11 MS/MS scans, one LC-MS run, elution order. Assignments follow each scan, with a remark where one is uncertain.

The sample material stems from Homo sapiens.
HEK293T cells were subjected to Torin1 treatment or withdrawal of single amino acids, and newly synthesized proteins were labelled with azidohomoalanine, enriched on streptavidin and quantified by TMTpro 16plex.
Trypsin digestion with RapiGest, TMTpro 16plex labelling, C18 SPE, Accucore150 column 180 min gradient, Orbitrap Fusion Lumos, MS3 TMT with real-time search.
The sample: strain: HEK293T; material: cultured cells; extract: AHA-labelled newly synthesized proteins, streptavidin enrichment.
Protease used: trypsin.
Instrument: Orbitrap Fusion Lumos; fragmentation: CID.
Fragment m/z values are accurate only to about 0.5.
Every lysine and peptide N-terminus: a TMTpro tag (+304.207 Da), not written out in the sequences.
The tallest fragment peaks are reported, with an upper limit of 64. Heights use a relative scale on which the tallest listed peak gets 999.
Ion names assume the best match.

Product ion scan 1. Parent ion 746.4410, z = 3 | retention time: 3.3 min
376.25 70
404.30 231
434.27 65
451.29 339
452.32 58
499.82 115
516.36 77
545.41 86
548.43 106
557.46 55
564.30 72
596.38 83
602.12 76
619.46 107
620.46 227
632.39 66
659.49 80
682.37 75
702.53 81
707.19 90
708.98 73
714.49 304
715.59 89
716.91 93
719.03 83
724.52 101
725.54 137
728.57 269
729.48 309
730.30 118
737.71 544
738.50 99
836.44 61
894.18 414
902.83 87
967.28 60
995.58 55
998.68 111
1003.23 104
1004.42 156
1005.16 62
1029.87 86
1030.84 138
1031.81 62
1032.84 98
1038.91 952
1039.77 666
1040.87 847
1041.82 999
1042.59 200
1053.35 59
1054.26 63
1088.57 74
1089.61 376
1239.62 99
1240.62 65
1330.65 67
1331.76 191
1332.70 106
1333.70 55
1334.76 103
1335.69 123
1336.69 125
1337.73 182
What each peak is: 451.29 (y1) | 998.68 (y3) | 499.82 (y3^2) | 557.46 (y4^2) | 902.83 (y7^2) | 602.12 (y7^3) | 995.58 (b3) | 1239.62 (b5) | 620.46 (b5^2) | 836.44 (b6^2) | 894.18 (b7^2) | 548.43 (y2-18 or y4-18^2) | 452.32 (y1 M+1) | 1240.62 (b5 M+1)
Top hit: EKEEDKDK, probability 0.90
Measured neutral mass: 2236.301 Da

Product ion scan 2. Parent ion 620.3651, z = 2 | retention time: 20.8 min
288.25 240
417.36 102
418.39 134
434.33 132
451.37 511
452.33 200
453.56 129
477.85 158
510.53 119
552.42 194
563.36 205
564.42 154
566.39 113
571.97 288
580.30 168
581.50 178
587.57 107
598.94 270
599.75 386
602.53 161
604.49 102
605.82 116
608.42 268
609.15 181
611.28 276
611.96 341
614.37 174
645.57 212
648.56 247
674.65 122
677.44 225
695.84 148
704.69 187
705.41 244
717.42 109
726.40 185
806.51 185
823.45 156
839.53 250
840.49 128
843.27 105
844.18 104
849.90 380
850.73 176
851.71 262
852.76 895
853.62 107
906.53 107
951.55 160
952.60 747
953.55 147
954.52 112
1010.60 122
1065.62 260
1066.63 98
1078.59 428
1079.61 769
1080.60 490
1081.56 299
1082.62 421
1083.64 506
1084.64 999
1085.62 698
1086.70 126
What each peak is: 288.25 (y2) | 677.44 (y5) | 806.51 (y6) | 434.33 (b1) | 563.36 (b2) | 726.40 (b3) | 839.53 (b4) | 952.60 (b5) | 1065.62 (b6) | 611.28 (parent-18^2) | 840.49 (b4 M+1) | 953.55 (b5 M+1) | 1066.63 (b6 M+1)
Top hit: EEYLLLR, probability 0.75
Measured neutral mass: 1238.716 Da

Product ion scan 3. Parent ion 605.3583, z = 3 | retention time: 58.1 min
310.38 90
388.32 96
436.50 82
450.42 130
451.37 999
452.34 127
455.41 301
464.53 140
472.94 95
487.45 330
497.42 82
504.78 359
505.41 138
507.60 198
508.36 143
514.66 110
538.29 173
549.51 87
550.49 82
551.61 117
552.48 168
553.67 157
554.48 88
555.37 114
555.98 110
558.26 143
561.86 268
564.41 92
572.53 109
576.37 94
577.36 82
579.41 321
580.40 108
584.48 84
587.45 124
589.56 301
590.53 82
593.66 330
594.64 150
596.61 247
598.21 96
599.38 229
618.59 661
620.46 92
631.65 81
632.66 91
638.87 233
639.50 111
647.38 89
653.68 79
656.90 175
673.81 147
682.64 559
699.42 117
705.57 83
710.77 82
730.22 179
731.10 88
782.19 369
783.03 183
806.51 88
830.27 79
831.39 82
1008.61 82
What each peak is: 451.37 (y1) | 579.41 (y2) | 806.51 (y4) | 455.41 (b5^2) | 1008.61 (b6) | 504.78 (b6^2) | 561.86 (b7^2) | 618.59 (b8^2) | 682.64 (b9^2) | 452.34 (y1 M+1) | 580.40 (y2 M+1)
Top hit: SFEQLVNLQK, probability 0.90
Measured neutral mass: 1813.053 Da

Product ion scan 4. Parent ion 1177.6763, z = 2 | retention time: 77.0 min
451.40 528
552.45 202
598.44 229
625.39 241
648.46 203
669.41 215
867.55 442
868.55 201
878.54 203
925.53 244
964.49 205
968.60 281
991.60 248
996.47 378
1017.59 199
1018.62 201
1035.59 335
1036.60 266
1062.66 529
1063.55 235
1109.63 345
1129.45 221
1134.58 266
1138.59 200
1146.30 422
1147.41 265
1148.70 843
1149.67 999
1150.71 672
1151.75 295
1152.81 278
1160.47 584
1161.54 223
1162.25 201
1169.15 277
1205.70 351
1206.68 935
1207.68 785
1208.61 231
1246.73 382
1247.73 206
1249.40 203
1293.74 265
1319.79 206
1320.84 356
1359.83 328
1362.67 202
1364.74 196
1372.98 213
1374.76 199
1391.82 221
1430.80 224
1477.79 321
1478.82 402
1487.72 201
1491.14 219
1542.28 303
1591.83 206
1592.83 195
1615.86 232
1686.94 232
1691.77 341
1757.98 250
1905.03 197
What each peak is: 451.40 (y1) | 598.44 (y2) | 669.41 (y3) | 868.55 (y5) | 1149.67 (y8) | 1206.68 (y9) | 1319.79 (y10) | 1477.79 (y12) | 648.46 (b3) | 964.49 (b6) | 1035.59 (b7) | 1148.70 (b8) | 1205.70 (b9) | 1017.59 (b7-18) | 1018.62 (b7-17) | 1036.60 (b7 M+1) | 1150.71 (y8 M+1) | 1207.68 (y9 M+1)
Top hit: TLETQSALGPALQAAFK, probability 0.99
Measured neutral mass: 2353.338 Da

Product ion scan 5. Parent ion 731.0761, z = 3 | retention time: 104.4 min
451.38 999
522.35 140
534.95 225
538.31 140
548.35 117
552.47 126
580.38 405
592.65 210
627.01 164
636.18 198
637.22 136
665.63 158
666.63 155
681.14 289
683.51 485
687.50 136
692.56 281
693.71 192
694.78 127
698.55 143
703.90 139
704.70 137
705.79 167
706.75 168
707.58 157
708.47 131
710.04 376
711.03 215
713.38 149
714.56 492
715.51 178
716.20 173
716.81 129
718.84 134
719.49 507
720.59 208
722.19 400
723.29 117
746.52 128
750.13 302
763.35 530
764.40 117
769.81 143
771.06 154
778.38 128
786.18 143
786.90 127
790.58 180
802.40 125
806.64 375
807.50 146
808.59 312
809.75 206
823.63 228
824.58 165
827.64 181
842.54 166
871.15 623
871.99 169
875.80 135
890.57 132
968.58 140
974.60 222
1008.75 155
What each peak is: 451.38 (y1) | 580.38 (y2) | 808.59 (y4) | 1008.75 (y6) | 534.95 (b6^2) | 592.65 (b7^2) | 636.18 (b8^2) | 692.56 (b9^2) | 750.13 (b10^2) | 806.64 (b11^2) | 871.15 (b12^2) | 683.51 (b9-18^2) | 809.75 (y4 M+1)
Top hit: LNLM[+15.9949]YIDSIDLEK, probability 0.90
Measured neutral mass: 2190.206 Da

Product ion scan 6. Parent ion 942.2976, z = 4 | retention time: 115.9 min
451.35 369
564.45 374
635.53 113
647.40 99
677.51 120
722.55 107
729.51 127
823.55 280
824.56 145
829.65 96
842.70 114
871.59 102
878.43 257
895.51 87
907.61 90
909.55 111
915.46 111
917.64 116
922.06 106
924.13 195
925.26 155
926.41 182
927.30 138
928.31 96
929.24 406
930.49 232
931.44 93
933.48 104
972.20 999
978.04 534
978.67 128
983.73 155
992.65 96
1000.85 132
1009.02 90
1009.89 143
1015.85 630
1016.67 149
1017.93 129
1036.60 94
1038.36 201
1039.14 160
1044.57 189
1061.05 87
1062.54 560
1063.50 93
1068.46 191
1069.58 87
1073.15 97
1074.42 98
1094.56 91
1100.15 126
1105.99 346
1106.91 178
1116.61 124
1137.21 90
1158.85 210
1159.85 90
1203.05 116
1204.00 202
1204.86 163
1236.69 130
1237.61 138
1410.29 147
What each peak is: 451.35 (y1) | 564.45 (y2) | 635.53 (y3) | 722.55 (y4) | 1062.54 (y17^2) | 933.48 (b3) | 729.51 (b8^2) | 1038.36 (b14^2) | 1158.85 (b16^2) | 930.49 (b12^2 or y6-18)
Top hit: KVPILVAQEGESSQQLNDSSVIISALK, probability 0.90
Measured neutral mass: 3765.161 Da

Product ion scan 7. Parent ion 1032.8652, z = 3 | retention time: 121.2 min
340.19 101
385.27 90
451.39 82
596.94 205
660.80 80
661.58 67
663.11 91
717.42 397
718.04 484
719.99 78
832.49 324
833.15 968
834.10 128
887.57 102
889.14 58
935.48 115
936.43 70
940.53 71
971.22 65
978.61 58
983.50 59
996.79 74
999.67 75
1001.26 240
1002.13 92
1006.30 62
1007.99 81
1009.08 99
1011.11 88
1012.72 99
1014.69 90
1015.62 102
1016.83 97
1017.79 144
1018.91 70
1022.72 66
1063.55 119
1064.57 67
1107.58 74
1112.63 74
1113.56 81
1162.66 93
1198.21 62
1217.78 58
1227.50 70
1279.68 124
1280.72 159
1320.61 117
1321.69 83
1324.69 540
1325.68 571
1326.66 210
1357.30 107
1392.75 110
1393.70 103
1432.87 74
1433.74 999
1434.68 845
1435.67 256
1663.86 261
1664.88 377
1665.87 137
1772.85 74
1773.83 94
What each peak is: 385.27 (y3) | 1015.62 (y9) | 1112.63 (y10) | 1324.69 (y12) | 663.11 (y12^2) | 1663.86 (y15) | 832.49 (y15^2) | 889.14 (y16^2) | 1017.79 (y18^2) | 935.48 (b6) | 1063.55 (b7) | 596.94 (b8^2) | 1320.61 (b9) | 660.80 (b9^2) | 1433.74 (b10) | 717.42 (b10^2) | 1772.85 (b13) | 936.43 (b6 M+1) | 1064.57 (b7 M+1) | 1321.69 (b9 M+1) | 1434.68 (b10 M+1) | 1773.83 (b13 M+1)
Top hit: VTEDGEQEQIPELPDPSLEMGILPR, probability 0.90
Measured neutral mass: 3095.574 Da

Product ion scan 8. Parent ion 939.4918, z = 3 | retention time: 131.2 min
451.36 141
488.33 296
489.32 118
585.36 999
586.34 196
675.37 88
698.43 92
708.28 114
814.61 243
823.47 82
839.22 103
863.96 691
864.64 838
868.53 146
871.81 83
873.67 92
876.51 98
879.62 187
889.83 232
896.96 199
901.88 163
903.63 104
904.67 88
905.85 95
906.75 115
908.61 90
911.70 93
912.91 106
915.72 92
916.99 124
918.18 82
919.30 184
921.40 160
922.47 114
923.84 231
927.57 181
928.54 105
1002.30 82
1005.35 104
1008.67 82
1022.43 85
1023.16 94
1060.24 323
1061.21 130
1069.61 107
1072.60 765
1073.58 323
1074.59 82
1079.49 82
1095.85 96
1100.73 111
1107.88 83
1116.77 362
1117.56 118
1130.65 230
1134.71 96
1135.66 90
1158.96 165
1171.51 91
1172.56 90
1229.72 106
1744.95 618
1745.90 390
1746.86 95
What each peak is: 488.33 (y4) | 585.36 (y5) | 698.43 (y6) | 1072.60 (y9) | 1171.51 (y10) | 915.72 (y15^2) | 873.67 (b5) | 1100.73 (b7) | 1229.72 (b8) | 823.47 (b11^2) | 1744.95 (b12) | 921.40 (b13^2) | 1060.24 (b15^2) | 1116.77 (b16^2) | 814.61 (b11-18^2) | 863.96 (b12-18^2) | 1107.88 (b16-18^2) | 489.32 (y4 M+1) | 1073.58 (y9 M+1) | 1745.90 (b12 M+1)
Top hit: MPIINNLEWETVPNYLPPDTR, probability 0.90
Measured neutral mass: 2815.454 Da

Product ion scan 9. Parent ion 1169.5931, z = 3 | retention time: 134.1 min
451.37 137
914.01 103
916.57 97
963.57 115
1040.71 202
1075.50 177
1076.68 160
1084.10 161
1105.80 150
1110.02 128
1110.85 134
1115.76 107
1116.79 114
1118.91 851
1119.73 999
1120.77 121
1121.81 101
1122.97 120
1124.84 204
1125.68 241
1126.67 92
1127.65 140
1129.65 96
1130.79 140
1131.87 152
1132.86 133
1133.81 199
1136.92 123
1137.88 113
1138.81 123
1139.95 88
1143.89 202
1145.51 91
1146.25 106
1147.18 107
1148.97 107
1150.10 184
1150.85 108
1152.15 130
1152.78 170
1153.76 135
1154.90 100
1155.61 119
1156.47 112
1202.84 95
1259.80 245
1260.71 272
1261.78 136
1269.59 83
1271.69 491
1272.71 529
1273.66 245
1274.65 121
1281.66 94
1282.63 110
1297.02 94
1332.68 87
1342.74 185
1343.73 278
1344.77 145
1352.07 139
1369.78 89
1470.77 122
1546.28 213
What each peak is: 1075.50 (y9) | 1271.69 (y11) | 1342.74 (y12) | 1470.77 (y13) | 1124.84 (y19^2) | 916.57 (b6) | 1259.80 (b9) | 1118.91 (b17^2)
Top hit: ELQGLATNQPFFWEAQAPVSTVEQLDQR, probability 0.90
Measured neutral mass: 3505.757 Da

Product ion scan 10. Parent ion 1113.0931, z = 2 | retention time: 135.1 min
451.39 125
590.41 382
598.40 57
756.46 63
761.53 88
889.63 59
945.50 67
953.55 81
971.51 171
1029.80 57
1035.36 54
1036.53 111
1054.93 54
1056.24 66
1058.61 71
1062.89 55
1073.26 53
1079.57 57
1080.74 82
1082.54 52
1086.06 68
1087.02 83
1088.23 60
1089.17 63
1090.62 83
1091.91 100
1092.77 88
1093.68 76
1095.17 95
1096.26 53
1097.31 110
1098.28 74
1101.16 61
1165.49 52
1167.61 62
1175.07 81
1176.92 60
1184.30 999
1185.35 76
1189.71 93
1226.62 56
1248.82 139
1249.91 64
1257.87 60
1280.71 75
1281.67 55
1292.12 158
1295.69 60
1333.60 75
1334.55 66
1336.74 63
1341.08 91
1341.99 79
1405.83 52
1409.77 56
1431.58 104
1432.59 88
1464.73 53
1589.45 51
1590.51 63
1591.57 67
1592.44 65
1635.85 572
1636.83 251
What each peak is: 451.39 (y1) | 598.40 (y2) | 761.53 (y3) | 889.63 (y4) | 1036.53 (y5) | 1167.61 (y6) | 1280.71 (y7) | 1409.77 (y8) | 1635.85 (y10) | 590.41 (b3) | 945.50 (b6) | 1058.61 (b7) | 1189.71 (b8) | 1336.74 (b9) | 1464.73 (b10) | 1281.67 (y7 M+1) | 1636.83 (y10 M+1)
Top hit: LGDPEELMFQYFK, probability 0.99
Measured neutral mass: 2224.172 Da

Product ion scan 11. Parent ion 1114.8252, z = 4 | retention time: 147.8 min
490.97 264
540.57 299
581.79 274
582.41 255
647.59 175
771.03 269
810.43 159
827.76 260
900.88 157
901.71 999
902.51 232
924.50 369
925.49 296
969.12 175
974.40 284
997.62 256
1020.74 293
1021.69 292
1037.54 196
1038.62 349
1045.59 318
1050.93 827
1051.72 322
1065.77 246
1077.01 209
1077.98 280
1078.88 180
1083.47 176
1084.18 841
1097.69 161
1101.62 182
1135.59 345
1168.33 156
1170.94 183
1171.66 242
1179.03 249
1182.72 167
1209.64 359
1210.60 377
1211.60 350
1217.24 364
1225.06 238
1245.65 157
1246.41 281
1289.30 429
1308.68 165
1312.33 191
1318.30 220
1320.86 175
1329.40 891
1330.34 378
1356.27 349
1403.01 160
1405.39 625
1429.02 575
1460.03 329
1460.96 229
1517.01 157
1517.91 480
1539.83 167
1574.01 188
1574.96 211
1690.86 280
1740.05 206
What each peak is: 810.43 (y7) | 924.50 (y8) | 1037.54 (y9) | 1209.64 (y11) | 1308.68 (y12) | 1517.01 (y28^2) | 490.97 (b7^2) | 540.57 (b8^2) | 1539.83 (b12) | 827.76 (b13^2) | 900.88 (b14^2) | 1460.03 (b24^2) | 1574.96 (b27^2) | 1083.47 (b28^3) | 1245.65 (b33^3)
Top hit: AALPSHVVTMLDNFPTNLHPMSQLSAAVTALNSESNFAR, probability 0.90
Measured neutral mass: 4455.272 Da